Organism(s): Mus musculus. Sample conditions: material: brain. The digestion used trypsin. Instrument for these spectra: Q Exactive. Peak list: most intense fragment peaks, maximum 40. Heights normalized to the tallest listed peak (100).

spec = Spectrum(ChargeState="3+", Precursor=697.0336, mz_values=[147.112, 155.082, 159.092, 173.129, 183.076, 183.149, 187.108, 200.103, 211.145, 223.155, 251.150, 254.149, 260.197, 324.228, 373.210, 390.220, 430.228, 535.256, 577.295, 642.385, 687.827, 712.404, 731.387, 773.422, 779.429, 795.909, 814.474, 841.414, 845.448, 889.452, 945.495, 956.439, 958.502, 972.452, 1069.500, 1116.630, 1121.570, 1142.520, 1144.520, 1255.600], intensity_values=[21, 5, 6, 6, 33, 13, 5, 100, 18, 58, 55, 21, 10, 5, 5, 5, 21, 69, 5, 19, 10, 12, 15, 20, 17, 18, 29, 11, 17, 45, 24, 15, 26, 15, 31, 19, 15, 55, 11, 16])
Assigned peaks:
mz,ion
147.112,y1
183.076,b2-NH3
200.103,b2
260.197,y2
731.387,y14++
795.909,y15++
814.474,y8
845.448,y16++
945.495,y18++
956.439,b9-NH3
1116.630,y11
Top hit: AQISVEMDVSSKPDLSAALK, 0.90
Modifications: none; Calculated mass: 2088.0773 Da; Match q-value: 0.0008; Species: Mus musculus; Neutral mass: 2088.079 Da; Specificity: one end was not made by the enzyme; Order taken from the database: A1-Q2, I3-S4, M7-V9, S10-K12, P13-A18